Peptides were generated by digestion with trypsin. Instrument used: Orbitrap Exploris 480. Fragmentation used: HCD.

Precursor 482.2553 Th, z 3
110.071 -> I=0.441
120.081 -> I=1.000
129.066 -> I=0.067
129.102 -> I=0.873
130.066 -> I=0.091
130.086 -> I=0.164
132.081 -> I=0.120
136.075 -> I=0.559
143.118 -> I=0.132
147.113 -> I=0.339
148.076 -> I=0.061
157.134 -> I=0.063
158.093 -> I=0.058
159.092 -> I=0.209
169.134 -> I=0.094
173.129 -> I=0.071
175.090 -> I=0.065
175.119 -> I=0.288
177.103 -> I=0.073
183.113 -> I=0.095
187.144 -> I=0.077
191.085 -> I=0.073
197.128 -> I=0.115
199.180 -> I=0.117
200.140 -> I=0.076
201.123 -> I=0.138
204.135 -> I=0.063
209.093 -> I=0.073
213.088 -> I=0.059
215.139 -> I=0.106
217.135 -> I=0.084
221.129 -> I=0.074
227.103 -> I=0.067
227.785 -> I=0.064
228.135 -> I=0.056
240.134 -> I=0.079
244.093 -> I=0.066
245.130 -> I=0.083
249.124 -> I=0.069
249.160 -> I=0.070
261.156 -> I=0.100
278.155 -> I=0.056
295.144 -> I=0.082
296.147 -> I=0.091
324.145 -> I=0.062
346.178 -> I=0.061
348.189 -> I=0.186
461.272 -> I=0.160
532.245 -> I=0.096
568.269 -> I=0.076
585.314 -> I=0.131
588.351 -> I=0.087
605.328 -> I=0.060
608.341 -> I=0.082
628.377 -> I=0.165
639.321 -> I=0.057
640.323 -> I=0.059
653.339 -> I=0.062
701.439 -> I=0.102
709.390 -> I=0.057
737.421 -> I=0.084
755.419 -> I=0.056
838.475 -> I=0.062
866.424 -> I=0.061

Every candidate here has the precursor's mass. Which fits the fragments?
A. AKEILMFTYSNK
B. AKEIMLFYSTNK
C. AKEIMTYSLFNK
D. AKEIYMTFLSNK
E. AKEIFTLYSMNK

Result: D, AKEIYMTFLSNK. Matched b and y ions: 4 for A, 3 for B, 4 for C, 8 for D and 3 for E.

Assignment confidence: 0.99
Identified fragments: 120.08 is imm. F | 129.10 is y1-H2O+ | 136.08 is imm. Y | 147.11 is y1+ | 348.19 is y3+ | 130.09 is y1-NH3+ | 461.27 is y4+ | 261.16 is y2+ | 183.11 is b2-NH3+ | 608.34 is y5+ | 200.14 is b2+ | 605.33 is b5+ | 709.39 is y6+